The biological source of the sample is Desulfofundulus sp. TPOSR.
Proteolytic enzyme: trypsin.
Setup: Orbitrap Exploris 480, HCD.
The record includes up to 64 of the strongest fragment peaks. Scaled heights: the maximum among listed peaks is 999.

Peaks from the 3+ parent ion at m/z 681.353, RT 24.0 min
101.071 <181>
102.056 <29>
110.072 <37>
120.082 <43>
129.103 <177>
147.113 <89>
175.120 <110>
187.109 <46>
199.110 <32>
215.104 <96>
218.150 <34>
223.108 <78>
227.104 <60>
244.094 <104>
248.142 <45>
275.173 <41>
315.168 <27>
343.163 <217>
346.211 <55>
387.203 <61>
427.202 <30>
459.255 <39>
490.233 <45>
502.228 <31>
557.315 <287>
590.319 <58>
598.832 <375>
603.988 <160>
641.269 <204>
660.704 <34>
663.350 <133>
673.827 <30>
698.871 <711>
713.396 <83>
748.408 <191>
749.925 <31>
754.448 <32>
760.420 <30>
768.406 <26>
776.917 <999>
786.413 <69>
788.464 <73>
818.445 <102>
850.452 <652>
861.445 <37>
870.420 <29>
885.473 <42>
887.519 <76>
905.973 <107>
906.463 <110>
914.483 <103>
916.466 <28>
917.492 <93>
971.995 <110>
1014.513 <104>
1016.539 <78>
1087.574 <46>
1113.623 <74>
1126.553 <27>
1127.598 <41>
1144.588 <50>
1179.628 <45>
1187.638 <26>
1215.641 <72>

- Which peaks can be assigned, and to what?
  101.071 is immonium Q; 102.056 is immonium E; 120.082 is immonium F; 175.120 is y1; 187.109 is a2; 199.110 is internal EP-CO; 215.104 is b2; 227.104 is internal EP; 244.094 is internal DQ; 315.168 is a3; 343.163 is b3; 490.233 is b4; 590.319 is y10-NH3++; 598.832 is y10++; 663.350 is y11++; 698.871 is y12++; 748.408 is y13++; 768.406 is y14-NH3++; 776.917 is y14++; 850.452 is y15++; 870.420 is y7-NH3; 905.973 is y16-NH3++; 914.483 is y16++; 971.995 is y17++; 1179.628 is y10-NH3

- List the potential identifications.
  VDQFGVAEPVIQQQGRDR, 99%

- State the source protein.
  Protein translocase subunit SecD (secD, A0A1M6H7R8, Desulfofundulus thermosubterraneus), residues 84 to 101.

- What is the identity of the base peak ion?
  The signal at m/z 776.917 corresponds to y14++, namely the last 14 residues (GVAEPVIQQQGRDR), charge 2+.